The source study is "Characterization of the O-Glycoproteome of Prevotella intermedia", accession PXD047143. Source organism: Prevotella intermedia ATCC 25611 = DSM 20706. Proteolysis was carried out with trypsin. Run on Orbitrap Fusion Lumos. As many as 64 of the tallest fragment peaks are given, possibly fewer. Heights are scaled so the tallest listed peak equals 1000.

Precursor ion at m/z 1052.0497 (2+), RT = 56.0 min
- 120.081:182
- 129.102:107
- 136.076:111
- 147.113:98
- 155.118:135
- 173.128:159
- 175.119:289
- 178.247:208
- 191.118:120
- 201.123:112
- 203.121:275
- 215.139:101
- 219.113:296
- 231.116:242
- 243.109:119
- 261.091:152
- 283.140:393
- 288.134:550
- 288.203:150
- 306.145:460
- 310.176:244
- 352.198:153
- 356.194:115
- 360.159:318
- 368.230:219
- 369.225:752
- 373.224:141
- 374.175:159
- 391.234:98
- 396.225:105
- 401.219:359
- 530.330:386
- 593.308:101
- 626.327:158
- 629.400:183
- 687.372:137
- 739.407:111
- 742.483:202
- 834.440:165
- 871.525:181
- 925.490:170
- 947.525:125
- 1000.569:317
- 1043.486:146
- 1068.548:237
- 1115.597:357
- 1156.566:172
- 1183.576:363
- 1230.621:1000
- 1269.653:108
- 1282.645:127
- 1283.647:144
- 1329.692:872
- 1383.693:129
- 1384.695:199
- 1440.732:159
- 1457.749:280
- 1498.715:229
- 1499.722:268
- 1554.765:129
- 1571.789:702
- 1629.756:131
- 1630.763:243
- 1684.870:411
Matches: {"AFSILNQVDDEELVE(+14.02)VIR": 0.90}
Modified residues: methylation on E15 | Chemical formula: C93H151N23O32 | Cleavages seen: 15 of 17 | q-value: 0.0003 | Order not shown by the fragments: A1-F2, E15-V16
Labelled peaks: 120.081 -> imm. F; 173.128 -> internal SI-CO; 175.119 -> y1; 191.118 -> a2; 201.123 -> internal SI; 219.113 -> b2; 243.109 -> internal NQ; 288.134 -> b3-H2O; 288.203 -> y2; 306.145 -> b3; 356.194 -> internal LNQ; 401.219 -> b4-H2O; 530.330 -> y4; 629.400 -> y5; 742.483 -> y6; 871.525 -> y7; 1000.569 -> y8; 1115.597 -> y9; 1230.621 -> y10; 1329.692 -> y11; 1440.732 -> y12-NH3; 1457.749 -> y12; 1554.765 -> y13-NH3; 1571.789 -> y13; 1684.870 -> y14